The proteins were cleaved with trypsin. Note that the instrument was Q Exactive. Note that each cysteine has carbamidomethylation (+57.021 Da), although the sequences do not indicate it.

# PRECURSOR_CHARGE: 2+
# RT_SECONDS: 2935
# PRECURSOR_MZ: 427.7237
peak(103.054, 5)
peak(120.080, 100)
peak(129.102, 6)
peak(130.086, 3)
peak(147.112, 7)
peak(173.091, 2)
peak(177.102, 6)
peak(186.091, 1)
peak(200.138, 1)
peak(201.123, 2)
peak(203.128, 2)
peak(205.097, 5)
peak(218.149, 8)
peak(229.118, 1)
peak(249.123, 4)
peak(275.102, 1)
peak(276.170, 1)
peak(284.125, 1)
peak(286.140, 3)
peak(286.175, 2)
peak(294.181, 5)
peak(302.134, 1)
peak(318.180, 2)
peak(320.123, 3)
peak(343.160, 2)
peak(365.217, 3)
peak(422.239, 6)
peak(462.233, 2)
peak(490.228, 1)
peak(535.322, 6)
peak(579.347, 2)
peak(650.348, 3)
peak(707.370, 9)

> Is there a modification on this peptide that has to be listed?
No.

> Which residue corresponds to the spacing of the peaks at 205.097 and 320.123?
Gap: 115.026 | Match: aspartate (D) | Residue mass: 115.027

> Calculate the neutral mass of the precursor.
853.433 Da, calculated as (m/z − 1.00728) × 2.

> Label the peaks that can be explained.
immonium F (120.08), y1-H2O (129.10), y1-NH3 (130.09), y1 (147.11), a2 (177.10), y2-H2O (200.14), y2-NH3 (201.12), b2 (205.10), y2 (218.15), int DL (229.12), int GDL (286.14), int LGF (318.18), b3 (320.12), int GDLG (343.16), y3 (365.22), y4 (422.24), a5 (462.23), b5 (490.23), y5 (535.32), y6 (650.35), y7 (707.37)

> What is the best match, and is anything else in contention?
FGDLGFAK 99%

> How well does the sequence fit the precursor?
theoretical_mz=427.7240; error=-0.7 ppm.

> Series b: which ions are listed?
b2, b3 and b5.